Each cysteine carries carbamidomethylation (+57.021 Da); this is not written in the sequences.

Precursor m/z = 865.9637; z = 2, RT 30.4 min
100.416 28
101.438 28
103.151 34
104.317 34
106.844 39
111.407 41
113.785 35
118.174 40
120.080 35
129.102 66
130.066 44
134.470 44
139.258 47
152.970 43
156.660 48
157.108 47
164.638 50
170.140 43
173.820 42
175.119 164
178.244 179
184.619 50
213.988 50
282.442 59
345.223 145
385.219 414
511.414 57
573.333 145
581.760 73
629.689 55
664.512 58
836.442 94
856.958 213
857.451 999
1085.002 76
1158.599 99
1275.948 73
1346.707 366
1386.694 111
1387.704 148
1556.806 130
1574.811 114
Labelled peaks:
mz,ion
175.119,y1
345.223,y3
573.333,y5
1346.707,y12
1574.811,y14
385.219,b3
1158.599,b10
1386.694,b12
1556.806,b14
157.108,y1-H2O
856.958,precursor-H2O²⁺
857.451,precursor-NH3²⁺
1387.704,b12 iso1
Hits:
1. RIDMASNKIEVEVAR, 0.90
Molecular formula: C72H127N23O24S; Intensity explained: 66%; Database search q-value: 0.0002; Precursor neutral mass: 1729.913 Da; Residues the ladder does not order: I2-D3, M4-E10, V11-E12, V13-A14

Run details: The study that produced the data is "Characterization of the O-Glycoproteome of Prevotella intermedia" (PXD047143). The sample is from Prevotella intermedia ATCC 25611 = DSM 20706. Sample conditions: strain: ATCC 25611. The digestion used trypsin. MS used: Orbitrap Fusion Lumos.